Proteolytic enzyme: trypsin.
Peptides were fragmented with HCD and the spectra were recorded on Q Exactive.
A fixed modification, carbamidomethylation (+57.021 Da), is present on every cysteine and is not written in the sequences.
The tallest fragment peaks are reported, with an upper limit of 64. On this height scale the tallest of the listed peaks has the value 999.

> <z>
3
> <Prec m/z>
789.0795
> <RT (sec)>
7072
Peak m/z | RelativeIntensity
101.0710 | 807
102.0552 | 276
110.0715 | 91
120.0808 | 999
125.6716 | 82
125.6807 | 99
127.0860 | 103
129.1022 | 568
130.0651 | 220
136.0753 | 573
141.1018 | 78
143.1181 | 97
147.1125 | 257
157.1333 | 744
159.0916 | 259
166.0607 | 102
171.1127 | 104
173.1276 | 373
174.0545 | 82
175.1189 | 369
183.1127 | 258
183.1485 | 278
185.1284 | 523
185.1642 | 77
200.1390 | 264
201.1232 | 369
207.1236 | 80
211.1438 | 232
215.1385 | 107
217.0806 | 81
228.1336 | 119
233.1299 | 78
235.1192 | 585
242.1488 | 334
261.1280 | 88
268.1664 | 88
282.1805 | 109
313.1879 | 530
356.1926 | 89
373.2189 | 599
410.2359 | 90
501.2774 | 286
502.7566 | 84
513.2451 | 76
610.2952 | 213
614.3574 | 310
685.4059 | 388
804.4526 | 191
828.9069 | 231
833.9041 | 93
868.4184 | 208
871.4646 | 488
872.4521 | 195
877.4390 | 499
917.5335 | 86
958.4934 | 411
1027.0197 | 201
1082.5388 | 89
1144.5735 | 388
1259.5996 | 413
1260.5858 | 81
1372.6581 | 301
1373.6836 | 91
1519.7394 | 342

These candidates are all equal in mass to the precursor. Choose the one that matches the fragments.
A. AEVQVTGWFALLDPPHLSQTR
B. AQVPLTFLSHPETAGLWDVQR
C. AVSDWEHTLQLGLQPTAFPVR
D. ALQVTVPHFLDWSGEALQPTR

Answer: D

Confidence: very high
Interpreted peaks:
ion	m/z
imm. Q	101.0710
imm. E	102.0552
imm. H	110.0715
imm. F	120.0808
a2	157.1333
imm. W	159.0916
internal VT-CO	173.1276
y1	175.1189
internal VT-H2O	183.1127
b2	185.1284
internal QV-CO	200.1390
internal VT	201.1232
internal PH-CO	207.1236
internal QV	228.1336
internal PH	235.1192
internal LQ	242.1488
b3	313.1879
y3-NH3	356.1926
y3	373.2189
internal ALQP	410.2359
y4	501.2774
internal HFLD	513.2451
internal PHFLD	610.2952
y5	614.3574
y6	685.4059
y14++	828.9069
y15-H2O++	868.4184
y8	871.4646
y15++	877.4390
y9	958.4934
y18++	1027.0197
y19-NH3++	1082.5388
y10	1144.5735
y11	1259.5996
y13	1519.7394